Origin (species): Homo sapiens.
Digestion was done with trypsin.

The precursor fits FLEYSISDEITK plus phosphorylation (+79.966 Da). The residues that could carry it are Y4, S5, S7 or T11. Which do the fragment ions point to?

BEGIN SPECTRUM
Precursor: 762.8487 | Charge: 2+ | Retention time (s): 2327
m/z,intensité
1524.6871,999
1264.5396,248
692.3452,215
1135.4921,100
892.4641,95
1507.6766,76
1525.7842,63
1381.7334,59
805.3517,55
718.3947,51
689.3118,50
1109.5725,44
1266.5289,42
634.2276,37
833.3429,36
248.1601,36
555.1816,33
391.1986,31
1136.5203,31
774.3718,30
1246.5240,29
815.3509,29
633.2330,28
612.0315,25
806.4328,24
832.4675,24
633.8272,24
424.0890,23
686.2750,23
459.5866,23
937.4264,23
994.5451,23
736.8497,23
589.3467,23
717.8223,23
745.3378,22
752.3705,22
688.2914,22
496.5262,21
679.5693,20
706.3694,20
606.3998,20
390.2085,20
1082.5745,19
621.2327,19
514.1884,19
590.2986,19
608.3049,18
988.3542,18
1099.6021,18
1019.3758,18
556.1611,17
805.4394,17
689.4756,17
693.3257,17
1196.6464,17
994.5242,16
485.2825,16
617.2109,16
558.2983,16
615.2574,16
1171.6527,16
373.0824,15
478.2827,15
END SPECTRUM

The evidence from b4 at 633.2330 and y8 at 892.4641 fits Y4 and not S5. Y4 fits y6 at 692.3452, b6 at 833.3429 and y8 at 892.4641; the alternative, S7, fails to. Ion(s) y6 at 692.3452, b6 at 833.3429 and y8 at 892.4641: match for Y4, no match for T11. Localized to Y4: FLEY[Phospho]SISDEITK.

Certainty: 0.99
Marked peaks:
y2 248.16
b3 390.21
b4 633.23
y11 2+ 689.31
y6 692.35
a6 805.35
y7 805.44
b6-H2O 815.35
b6 833.34
y8 892.46
y9 1135.49
y10-H2O 1246.52
y10 1264.54
p 1524.69